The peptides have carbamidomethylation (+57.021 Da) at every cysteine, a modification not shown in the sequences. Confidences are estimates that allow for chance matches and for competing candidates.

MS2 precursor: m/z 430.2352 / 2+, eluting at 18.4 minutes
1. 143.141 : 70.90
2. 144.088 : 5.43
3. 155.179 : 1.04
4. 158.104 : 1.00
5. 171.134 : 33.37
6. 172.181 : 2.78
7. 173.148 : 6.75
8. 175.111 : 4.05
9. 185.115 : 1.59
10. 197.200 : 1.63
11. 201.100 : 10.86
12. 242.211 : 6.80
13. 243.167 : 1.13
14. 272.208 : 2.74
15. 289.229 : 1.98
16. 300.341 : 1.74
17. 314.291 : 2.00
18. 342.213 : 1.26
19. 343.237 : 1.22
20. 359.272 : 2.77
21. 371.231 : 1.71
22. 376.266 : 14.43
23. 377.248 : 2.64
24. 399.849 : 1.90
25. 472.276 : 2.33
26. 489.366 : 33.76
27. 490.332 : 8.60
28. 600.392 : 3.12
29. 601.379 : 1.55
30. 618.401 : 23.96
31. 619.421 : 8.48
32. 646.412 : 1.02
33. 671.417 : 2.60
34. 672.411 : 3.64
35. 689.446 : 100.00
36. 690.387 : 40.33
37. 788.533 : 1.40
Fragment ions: none
Proposed sequence: AVAELSNR
Match confidence: 60%
Next best: none found

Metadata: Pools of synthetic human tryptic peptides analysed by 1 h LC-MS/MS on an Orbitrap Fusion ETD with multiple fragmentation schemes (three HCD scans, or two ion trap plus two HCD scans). The sample: run type: standard. Fragmentation = HCD. The peptides are synthetic standards.